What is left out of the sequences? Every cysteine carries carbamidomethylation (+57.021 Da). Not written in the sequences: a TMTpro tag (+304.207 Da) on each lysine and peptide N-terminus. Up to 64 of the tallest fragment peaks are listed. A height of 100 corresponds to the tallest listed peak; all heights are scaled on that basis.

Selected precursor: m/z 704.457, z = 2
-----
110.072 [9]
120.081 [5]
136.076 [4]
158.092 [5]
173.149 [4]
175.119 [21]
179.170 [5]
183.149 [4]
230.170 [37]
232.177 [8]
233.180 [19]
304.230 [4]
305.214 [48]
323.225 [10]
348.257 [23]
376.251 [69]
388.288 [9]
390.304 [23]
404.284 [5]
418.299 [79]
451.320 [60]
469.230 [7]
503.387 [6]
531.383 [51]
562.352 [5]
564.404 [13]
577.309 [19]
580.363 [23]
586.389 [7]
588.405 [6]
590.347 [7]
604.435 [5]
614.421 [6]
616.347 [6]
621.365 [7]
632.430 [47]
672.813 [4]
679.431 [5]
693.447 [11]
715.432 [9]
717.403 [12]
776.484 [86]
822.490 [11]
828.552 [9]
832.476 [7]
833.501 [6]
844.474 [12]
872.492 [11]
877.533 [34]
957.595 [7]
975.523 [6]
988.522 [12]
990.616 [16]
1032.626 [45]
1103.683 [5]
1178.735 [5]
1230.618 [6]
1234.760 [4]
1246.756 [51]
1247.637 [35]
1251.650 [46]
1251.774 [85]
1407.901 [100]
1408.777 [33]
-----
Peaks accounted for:
cleaved tag	305.21
a1	390.30
b1	418.30
y1	451.32
a2	503.39
b2	531.38
y2-H2O	562.35
y2	580.36
a3	604.44
b3-H2O	614.42
b3	632.43
y3	679.43
y4	776.48
b5	828.55
y5	877.53
b6	957.60
y6	990.62
p	1407.90
Best candidate: LITPVEK
P(correct): 0.50
Alternatives: ILTPVEK (confidence 0.50)
Measured neutral mass: 1406.899 Da

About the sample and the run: Sample species: Python bivittatus. Experimental condition: material: heart ventricle tissue; mixed: pooled feeding timepoints (TMT multiplex). For digestion, trypsin was used. The spectra were recorded on Q Exactive HF-X. Peaks come from MaxQuant's processed lists, in which most multiply charged fragments are given as 1+.